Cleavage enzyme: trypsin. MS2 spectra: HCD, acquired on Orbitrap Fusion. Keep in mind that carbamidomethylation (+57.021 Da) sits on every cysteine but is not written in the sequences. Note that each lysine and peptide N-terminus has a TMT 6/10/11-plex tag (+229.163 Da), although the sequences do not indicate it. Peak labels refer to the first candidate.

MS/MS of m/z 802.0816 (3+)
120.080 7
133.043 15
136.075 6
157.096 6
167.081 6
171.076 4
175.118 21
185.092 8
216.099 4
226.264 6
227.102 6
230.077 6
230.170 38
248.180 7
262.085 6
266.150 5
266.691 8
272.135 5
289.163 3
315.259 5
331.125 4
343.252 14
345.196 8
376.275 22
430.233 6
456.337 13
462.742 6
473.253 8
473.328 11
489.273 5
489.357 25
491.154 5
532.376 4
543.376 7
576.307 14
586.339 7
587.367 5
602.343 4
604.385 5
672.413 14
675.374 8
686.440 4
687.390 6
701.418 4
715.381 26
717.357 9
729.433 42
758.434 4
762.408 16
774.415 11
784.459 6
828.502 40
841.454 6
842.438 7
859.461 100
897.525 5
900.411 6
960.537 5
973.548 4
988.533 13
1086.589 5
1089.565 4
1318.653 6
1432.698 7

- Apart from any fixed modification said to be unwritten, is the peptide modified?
  No modification to report.

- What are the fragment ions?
  859.461,y8
729.433,b5
828.502,b6
230.170,tag ion
175.118,y1
762.408,y7
133.043,C(cam) immonium
576.307,y5
672.413,b4
343.252,b1
456.337,b2
988.533,b7
185.092,PS internal
675.374,y6
842.438,y8-NH3
543.376,b3
1432.698,b11
1318.653,b10
230.077,ND internal
841.454,y8-H2O
167.081,PS-H2O internal
430.233,y8++
157.096,GV internal
262.085,CT internal
489.273,y4
491.154,CTND internal
960.537,a7
272.135,y2-NH3
1086.589,y10
315.259,a1
1089.565,b8
331.125,TND internal
216.099,TN internal
289.163,y2

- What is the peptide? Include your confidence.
  LLSEGVCTNDNIPSVSSINR [almost certain, 99%]

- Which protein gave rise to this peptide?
  Paired box protein Pax-6 (PAX6, P26367), residues 106 to 125.

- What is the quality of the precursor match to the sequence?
  A theoretical m/z of 802.0828 puts the error at -1.5 ppm.

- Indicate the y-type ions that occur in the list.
  y1, y2, y4, y5, y6, y7, y8 and y10.

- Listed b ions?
  b1, b2, b3, b4, b5, b6, b7, b8, b10 and b11.